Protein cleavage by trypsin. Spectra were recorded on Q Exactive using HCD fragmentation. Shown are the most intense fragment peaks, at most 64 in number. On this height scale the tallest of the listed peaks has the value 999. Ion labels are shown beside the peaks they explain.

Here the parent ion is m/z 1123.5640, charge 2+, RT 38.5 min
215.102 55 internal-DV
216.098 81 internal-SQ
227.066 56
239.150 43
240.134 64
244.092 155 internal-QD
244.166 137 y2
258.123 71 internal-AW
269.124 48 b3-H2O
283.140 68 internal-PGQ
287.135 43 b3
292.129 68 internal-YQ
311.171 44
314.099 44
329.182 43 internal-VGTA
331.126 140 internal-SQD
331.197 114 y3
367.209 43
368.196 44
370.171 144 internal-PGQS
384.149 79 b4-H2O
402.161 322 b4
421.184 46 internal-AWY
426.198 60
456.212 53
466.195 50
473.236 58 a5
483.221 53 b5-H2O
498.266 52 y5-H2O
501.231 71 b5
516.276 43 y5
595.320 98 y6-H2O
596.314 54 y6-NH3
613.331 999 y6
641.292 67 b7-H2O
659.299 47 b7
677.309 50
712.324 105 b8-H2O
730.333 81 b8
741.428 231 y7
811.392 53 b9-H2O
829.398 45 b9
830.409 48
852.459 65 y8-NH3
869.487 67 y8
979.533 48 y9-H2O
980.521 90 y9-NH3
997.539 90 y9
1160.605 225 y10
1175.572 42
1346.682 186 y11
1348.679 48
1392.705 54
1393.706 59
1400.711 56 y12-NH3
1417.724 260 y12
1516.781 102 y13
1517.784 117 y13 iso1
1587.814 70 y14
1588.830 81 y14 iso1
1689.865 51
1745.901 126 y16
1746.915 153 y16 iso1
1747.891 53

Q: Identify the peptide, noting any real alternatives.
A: ASQDVGTAVAWYQQKPGQSPK, probability 99%

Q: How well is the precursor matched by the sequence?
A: The computed m/z is 1123.5636; the error is therefore +0.3 ppm.

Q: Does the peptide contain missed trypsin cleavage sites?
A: The peptide contains none.

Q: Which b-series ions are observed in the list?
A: b3, b4, b5, b7, b8 and b9.

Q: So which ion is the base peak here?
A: m/z: 613.331 | Ion: y6 | Description: the last 6 residues (PGQSPK), charge 1+